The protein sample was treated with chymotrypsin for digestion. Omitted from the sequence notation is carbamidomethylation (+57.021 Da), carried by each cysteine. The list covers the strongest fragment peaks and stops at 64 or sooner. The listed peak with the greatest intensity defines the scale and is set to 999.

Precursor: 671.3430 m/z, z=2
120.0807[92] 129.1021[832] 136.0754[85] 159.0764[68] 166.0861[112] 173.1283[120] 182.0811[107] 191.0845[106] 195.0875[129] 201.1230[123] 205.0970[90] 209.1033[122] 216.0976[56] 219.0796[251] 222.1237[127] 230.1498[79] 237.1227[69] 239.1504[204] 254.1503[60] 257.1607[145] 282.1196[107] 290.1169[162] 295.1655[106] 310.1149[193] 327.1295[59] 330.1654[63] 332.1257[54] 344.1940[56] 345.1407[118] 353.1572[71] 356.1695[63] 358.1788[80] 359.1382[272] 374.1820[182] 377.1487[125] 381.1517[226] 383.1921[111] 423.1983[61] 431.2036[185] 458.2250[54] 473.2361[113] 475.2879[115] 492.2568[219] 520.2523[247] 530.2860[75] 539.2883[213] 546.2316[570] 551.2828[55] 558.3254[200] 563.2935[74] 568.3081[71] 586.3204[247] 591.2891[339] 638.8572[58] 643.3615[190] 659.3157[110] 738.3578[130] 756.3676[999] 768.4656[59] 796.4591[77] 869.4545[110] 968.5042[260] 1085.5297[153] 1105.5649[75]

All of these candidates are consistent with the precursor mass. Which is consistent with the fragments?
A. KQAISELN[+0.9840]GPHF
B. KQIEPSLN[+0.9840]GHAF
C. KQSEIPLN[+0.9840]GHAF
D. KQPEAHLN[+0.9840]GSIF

C (KQSEIPLN[+0.9840]GHAF). Counting the matched b and y ions gives 3 for A, 12 for B, 17 for C and 3 for D.

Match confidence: 99%
Identified fragments: immonium F 120.08 | y(1) 166.09 | y(2) 237.12 | b(2)-H2O 239.15 | b(2) 257.16 | N[+0.9840]GH internal 310.11 | QSE-H2O internal 327.13 | y(6)++ 330.17 | b(3) 344.19 | QSE internal 345.14 | y(3)-H2O 356.17 | y(3) 374.18 | N[+0.9840]GHA internal 381.15 | PLN[+0.9840]G internal 383.19 | LN[+0.9840]GH internal 423.20 | y(4) 431.20 | QSEI internal 458.23 | b(4) 473.24 | PLN[+0.9840]GH internal 520.25 | y(5) 546.23 | a(5) 558.33 | b(5)-H2O 568.31 | b(5) 586.32 | PLN[+0.9840]GHA internal 591.29 | y(6) 659.32 | y(7) 756.37 | a(7) 768.47 | b(7) 796.46 | y(8) 869.45 | b(9) 968.50 | y(10) 1085.53 | b(10) 1105.56